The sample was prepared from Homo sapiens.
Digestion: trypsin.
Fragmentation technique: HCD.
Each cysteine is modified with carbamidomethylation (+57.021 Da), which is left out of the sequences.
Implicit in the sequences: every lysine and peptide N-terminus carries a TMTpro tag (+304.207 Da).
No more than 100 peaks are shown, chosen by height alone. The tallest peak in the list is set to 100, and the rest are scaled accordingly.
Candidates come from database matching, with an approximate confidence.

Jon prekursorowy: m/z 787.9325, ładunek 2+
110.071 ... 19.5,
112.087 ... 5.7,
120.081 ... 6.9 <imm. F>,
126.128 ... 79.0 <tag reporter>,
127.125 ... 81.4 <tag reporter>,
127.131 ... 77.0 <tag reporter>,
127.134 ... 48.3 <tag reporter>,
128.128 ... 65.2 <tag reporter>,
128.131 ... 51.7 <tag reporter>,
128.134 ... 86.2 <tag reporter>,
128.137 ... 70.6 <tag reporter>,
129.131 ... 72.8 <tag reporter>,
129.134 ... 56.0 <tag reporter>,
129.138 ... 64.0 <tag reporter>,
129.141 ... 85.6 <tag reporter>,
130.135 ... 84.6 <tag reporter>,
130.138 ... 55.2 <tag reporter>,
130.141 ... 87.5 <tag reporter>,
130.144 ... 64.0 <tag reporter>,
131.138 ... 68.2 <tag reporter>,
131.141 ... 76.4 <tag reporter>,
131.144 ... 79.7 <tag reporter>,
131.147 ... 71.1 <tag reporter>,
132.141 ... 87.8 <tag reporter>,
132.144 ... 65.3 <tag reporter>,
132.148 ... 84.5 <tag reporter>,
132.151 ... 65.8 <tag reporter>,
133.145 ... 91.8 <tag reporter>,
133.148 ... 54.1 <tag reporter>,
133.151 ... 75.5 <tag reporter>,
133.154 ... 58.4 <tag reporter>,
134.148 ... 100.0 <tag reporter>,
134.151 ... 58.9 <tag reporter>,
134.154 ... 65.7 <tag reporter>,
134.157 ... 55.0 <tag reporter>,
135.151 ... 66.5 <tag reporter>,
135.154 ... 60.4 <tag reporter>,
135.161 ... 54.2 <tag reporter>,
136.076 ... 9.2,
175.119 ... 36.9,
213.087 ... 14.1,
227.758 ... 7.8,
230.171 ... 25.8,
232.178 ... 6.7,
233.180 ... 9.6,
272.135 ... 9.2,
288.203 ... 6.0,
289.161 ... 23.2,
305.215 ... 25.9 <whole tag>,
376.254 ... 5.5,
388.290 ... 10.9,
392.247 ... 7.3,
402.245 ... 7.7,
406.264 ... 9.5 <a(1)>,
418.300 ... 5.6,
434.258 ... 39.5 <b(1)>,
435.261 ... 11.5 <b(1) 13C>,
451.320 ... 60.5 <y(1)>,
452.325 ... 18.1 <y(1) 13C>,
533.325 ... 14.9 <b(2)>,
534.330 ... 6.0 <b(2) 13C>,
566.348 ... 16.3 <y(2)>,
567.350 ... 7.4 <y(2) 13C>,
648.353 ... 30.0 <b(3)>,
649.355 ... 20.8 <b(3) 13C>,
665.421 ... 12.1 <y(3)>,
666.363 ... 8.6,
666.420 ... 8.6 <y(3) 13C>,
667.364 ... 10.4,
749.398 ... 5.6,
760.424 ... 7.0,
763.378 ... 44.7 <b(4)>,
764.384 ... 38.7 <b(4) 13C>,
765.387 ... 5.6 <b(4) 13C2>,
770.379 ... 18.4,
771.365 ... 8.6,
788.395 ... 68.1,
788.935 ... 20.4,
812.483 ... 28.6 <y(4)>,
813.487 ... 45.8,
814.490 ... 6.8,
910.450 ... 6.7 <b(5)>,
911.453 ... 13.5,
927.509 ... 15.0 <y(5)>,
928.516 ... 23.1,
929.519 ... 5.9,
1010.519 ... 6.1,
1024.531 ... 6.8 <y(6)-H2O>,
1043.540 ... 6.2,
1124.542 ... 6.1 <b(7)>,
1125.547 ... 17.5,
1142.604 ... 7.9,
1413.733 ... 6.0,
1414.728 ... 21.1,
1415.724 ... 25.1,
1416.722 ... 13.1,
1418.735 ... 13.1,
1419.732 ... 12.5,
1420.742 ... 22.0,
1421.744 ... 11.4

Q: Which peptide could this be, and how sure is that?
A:
* EVDN[Deamidated]FVDK (confidence 0.99)

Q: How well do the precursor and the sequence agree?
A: Using the theoretical m/z of 787.9315, one obtains an error of +1.2 ppm.

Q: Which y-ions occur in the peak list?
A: y1, y2, y3, y4 and y5.

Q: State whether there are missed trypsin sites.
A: No, none.

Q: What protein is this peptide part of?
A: Coatomer subunit delta (ARCN1, P48444), residues 234 to 241.